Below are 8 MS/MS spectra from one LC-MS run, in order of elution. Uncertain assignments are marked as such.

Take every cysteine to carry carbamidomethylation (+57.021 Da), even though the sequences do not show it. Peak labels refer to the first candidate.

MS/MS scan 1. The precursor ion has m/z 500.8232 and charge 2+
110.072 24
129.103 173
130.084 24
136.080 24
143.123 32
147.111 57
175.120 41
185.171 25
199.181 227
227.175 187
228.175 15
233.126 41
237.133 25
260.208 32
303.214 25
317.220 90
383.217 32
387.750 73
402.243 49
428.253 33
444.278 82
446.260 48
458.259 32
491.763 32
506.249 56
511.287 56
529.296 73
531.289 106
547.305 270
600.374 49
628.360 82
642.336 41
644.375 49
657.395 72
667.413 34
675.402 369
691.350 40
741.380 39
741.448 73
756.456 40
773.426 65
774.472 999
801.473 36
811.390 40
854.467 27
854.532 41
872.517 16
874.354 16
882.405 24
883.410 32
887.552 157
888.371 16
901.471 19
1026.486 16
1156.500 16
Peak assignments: {"147.111": "y1 +K", "317.220": "y3 +GL", "446.260": "y4 +E", "547.305": "y5 +T", "675.402": "y6 +K", "774.472": "y7 +V", "887.552": "y8 +I", "444.278": "y8 2+", "227.175": "b2 +LI", "741.448": "b7", "854.532": "b8 +L", "129.103": "y1-H2O", "130.084": "y1-NH3", "428.253": "y4-H2O", "529.296": "y5-H2O", "657.395": "y6-H2O", "756.456": "y7-H2O", "199.181": "a2", "458.259": "internal-VKTE"}
Peptide: LIVKTEGLK
Estimated confidence: 99%
Close rivals: n/a
Modifications: none
Neutral mass: 999.632 Da

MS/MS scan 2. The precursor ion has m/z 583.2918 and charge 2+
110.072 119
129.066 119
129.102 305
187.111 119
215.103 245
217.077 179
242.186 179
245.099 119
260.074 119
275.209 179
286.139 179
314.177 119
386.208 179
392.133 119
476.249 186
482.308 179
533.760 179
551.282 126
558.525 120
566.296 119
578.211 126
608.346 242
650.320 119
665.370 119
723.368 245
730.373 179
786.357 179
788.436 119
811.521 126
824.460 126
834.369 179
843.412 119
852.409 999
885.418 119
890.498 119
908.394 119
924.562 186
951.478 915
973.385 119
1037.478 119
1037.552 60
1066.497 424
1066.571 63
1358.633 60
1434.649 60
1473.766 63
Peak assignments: {"275.209": "y2 +KK", "608.346": "y5 +FEG", "723.368": "y6 +D", "852.409": "y7 +E", "951.478": "y8 +V", "476.249": "y8 2+", "1066.497": "y9 +D", "533.760": "y9 2+", "215.103": "b2 +VD", "129.102": "y1-H2O", "187.111": "a2"}
Peptide: VDVEDFEGKK
Estimated confidence: 99%
Close rivals: n/a
Modifications: none
Neutral mass: 1164.569 Da

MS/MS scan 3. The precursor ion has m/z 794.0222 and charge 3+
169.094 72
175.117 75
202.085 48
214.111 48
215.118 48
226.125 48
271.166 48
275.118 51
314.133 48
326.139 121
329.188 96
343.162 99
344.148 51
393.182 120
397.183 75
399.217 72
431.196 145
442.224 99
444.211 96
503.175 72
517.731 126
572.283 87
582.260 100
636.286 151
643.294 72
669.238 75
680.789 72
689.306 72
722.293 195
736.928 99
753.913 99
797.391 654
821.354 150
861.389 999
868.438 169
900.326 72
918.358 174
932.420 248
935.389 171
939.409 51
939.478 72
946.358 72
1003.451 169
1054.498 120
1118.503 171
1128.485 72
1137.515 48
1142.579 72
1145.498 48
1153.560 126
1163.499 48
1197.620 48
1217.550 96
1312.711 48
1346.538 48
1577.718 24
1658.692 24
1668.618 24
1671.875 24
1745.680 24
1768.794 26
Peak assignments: {"175.117": "y1 +R", "636.286": "y5", "861.389": "y7 +PQ", "431.196": "y7 2+", "932.420": "y8 +A", "1003.451": "y9 +A", "1118.503": "y10 +D", "1217.550": "y11 +V", "821.354": "b8", "935.389": "b9 +N", "1163.499": "b11 +VE", "572.283": "y5-CH4SO", "797.391": "y7-CH4SO", "1054.498": "y10-CH4SO", "1153.560": "y11-CH4SO", "918.358": "b9-NH3", "1145.498": "b11-H2O", "343.162": "internal-NVE"}
Peptide: AQM[+15.9949]SSSNVNVEVDAAPQQDM[+15.9949]AR
Estimated confidence: 90%
Close rivals: n/a
Modifications: oxidation on M3 and oxidation on M20
Neutral mass: 2379.045 Da

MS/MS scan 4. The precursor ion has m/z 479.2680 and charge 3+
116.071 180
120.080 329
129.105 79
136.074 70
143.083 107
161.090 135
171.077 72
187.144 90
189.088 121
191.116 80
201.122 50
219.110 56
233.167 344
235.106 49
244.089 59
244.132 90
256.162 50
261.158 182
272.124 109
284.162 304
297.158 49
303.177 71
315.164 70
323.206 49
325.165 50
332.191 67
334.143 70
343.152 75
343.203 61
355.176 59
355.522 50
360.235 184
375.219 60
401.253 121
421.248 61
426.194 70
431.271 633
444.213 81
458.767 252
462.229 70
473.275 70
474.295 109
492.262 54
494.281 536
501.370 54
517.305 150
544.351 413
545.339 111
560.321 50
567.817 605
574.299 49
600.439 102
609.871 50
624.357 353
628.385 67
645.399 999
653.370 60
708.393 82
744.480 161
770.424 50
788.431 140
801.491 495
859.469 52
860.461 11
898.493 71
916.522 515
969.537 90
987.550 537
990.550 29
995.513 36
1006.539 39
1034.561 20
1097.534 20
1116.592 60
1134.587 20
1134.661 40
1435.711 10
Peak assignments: {"187.144": "y3 2+ +IIK", "645.399": "y6 +NAS", "323.206": "y6 2+", "801.491": "y7 +R", "401.253": "y7 2+", "916.522": "y8 +D", "458.767": "y8 2+", "898.493": "y8-H2O", "201.122": "a2", "473.275": "precursor-H2O 3+", "136.074": "Y immonium"}
Peptide: LDKYDRNASIIK
Estimated confidence: 80%
Close rivals: n/a
Neutral mass: 1434.782 Da

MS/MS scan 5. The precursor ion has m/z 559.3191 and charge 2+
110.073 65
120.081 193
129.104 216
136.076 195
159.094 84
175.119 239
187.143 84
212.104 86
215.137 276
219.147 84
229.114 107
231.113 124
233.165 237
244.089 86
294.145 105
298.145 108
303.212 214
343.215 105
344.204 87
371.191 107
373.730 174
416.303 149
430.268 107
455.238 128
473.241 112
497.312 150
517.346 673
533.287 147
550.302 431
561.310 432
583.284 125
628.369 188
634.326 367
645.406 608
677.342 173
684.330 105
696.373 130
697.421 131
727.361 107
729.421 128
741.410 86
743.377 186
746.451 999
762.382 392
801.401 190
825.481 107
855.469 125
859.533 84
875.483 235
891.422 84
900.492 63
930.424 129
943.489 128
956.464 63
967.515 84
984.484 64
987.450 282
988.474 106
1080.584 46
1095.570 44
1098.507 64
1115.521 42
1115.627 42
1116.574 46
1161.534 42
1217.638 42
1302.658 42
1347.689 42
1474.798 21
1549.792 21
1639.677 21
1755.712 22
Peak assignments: {"175.119": "y1 +R", "303.212": "y2 +K", "416.303": "y3 +L", "517.346": "y4 +T", "645.406": "y5 +Q", "746.451": "y6 +T", "373.730": "y6 2+", "859.533": "y7 +L", "430.268": "y7 2+", "473.241": "b4", "628.369": "y5-NH3", "729.421": "y6-NH3", "583.284": "b5-H2O", "684.330": "b6-H2O", "231.113": "a2", "120.081": "F immonium"}
Peptide: [-17.0265]-QFLTQTLKR
Estimated confidence: 99%
Close rivals: n/a
Modifications: cyclisation to pyroglutamate on the N-terminus
Neutral mass: 1116.624 Da

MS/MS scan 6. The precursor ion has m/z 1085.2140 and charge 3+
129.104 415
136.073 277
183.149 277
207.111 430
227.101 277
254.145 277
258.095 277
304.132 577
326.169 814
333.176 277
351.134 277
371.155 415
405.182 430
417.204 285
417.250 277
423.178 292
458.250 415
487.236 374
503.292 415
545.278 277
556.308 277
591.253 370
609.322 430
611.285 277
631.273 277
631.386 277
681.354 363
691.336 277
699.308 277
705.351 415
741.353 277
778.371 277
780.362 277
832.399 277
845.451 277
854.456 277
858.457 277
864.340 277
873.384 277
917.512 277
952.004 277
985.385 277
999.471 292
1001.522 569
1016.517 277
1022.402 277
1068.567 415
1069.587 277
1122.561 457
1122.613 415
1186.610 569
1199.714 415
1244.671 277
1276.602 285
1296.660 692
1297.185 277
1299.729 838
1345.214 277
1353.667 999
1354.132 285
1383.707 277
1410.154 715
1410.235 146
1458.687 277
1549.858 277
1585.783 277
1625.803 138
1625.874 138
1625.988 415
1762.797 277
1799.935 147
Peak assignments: {"417.250": "y3 +LER", "952.004": "y16 2+", "1001.522": "y17 2+ +V", "1122.561": "y19 2+ +NQ", "1186.610": "y20 2+ +Q", "1296.660": "y22 2+ +GY", "1353.667": "y23 2+ +N", "1410.235": "y24 2+ +L", "1068.567": "y9-NH3", "304.132": "b3-H2O", "207.111": "a2"}
Peptide: YASILNGYQNQVTSMEQQLVQLRGDLER
Estimated confidence: 90%
Close rivals: n/a
Modifications: none
Neutral mass: 3252.620 Da

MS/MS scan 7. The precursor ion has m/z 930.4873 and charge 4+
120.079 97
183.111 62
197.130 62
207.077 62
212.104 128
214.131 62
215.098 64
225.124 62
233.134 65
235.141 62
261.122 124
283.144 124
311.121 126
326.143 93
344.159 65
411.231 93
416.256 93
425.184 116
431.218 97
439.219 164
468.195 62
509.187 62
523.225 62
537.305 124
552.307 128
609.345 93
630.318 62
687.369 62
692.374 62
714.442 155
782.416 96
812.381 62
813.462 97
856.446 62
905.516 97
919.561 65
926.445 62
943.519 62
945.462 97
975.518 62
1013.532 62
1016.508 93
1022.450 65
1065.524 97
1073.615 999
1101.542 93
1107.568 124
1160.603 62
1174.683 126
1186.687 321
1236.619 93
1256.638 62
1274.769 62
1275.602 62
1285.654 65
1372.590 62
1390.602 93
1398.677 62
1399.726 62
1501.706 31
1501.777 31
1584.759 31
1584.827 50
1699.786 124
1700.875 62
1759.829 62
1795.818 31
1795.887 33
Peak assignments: {"416.256": "y4", "1073.615": "y10", "537.305": "y10 2+", "1186.687": "y11 +L", "425.184": "b3 +YFN", "1013.532": "b9", "1285.654": "b12 +SGQ", "1584.759": "b15 +IGE", "1699.786": "b16 +D", "214.131": "y2-H2O", "283.144": "a2", "326.143": "internal-PNN", "552.307": "internal-PNNLL", "120.079": "F immonium"}
Peptide: YFNPIGAHISGQIGEDPQGIPNNLLPYVAQVAIGR
Estimated confidence: 60%
Close rivals: n/a
Neutral mass: 3717.920 Da

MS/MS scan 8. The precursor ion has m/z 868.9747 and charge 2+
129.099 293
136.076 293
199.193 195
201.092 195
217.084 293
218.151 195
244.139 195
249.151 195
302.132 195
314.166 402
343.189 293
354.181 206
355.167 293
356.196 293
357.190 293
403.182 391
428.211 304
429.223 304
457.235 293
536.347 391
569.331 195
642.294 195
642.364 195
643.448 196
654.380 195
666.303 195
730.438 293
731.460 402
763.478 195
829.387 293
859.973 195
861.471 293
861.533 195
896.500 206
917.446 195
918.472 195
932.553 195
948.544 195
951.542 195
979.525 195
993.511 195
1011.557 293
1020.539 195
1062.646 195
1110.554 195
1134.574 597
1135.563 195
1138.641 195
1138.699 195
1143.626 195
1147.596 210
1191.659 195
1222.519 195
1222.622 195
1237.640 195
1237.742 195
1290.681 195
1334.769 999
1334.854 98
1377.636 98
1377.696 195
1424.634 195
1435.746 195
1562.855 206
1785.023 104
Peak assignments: {"536.347": "y4", "763.478": "y6 +VQ", "1138.641": "y9 +EFV", "1237.742": "y10 +V", "1334.769": "y11 +P", "302.132": "b3 +VSD", "403.182": "b4 +T", "859.973": "precursor-H2O 2+", "136.076": "Y immonium"}
Peptide: VSDTPVEFVVQYLLK
Estimated confidence: 90%
Close rivals: n/a
Modifications: none
Neutral mass: 1735.935 Da

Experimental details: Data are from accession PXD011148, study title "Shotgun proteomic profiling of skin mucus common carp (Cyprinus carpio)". The sample comes from Cyprinus carpio. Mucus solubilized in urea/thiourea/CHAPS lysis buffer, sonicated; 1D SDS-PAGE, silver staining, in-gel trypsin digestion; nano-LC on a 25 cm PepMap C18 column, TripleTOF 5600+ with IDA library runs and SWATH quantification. The sample: material: skin mucus; treatment: Ichthyophthirius multifiliis exposure by cohabitation; time: 1 day post-exposure; group: exposed 1 day. The protease here was trypsin. Acquisition was done on TripleTOF 5600.